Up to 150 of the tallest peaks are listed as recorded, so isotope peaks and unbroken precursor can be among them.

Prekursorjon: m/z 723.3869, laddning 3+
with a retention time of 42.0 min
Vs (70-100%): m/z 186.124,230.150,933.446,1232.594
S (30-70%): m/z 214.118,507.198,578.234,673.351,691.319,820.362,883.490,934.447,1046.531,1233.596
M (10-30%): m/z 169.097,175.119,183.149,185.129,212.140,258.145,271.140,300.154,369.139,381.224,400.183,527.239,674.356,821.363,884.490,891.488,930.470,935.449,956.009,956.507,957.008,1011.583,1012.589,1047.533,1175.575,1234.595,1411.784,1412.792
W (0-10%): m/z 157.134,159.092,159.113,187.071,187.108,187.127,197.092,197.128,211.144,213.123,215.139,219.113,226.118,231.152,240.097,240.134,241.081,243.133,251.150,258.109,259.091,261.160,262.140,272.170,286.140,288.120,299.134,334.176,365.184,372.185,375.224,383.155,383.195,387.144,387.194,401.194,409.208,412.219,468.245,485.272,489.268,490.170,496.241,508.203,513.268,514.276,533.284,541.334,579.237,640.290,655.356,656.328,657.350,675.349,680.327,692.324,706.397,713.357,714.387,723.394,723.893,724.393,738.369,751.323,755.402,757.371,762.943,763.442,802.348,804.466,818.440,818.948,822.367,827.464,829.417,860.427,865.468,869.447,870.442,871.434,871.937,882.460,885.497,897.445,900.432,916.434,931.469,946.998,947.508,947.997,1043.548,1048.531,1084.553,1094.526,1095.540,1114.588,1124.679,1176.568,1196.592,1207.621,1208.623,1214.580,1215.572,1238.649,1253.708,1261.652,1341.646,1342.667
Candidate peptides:
1. [+57.0215]-SIEEQLGTEIKPIPSNIDK | 55%
2. none of these | 45%
What each peak is:
y2: 262.14
y3: 375.22
y4: 489.27
y6: 673.35
y8: 883.49
y9: 1011.58
y10: 1124.68
y11: 1253.71
y13: 1411.78
y13^2: 706.40
y14^2: 762.94
y16^2: 891.49
y17^2: 956.01
b2: 258.15
b3: 387.19
b6: 757.37
y6-NH3: 656.33
y8-H2O: 865.47
y15-NH3^2: 818.44
y17-H2O^2: 947.00
b2-H2O: 240.13
b8-H2O: 897.45
a2: 230.15
int GTE: 288.12
int PSN: 299.13
int IPSN: 412.22
a2 isotope: 231.15
y6 isotope: 674.36
y14^2 isotope: 763.44
y15-NH3^2 isotope: 818.95
y8 isotope: 884.49
y8 2nd isotope: 885.50
y17^2 isotope: 956.51
y17^2 2nd isotope: 957.01
y9 isotope: 1012.59
y13 isotope: 1412.79

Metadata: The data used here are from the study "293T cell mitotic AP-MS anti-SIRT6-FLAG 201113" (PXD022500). Organism of origin: Homo sapiens. Proteins were subjected to digestion with trypsin. Data were collected with HCD fragmentation on Q Exactive HF.